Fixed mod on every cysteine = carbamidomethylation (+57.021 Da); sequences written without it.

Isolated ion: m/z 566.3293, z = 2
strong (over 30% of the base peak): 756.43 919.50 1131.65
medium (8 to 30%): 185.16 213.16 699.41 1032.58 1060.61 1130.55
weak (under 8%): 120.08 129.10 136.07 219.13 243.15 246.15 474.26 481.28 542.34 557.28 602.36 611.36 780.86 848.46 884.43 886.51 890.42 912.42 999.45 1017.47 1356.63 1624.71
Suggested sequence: VLYGPKIDRA (firm, 99%)
Mods: none | Molecular formula: C52H86N14O14 | Precursor error: -0.7 ppm | Intensity explained: 80% | Backbone bonds with an ion: 7 of 9 | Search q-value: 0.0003
Peak labels: {"136.07": "imm(Y)", "185.16": "a2", "213.16": "b2", "246.15": "y2", "474.26": "y4", "602.36": "y5", "699.41": "y6", "756.43": "y7", "886.51": "b8", "919.50": "y8", "1032.58": "y9", "1131.65": "p"}

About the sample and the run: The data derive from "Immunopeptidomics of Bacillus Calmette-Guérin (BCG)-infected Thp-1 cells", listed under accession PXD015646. Sample conditions: organism: Homo sapiens infected with Mycobacterium bovis BCG; strain: THP-1; material: macrophage-like cells (PMA-differentiated); treatment: infection with BCG-GFP; extract: HLA class I-bound peptides (W6/32 immunoprecipitation); fraction: pooled odd HPLC fractions. No protease was used to prepare these peptides. Mass spectrometer used: Orbitrap Fusion Lumos.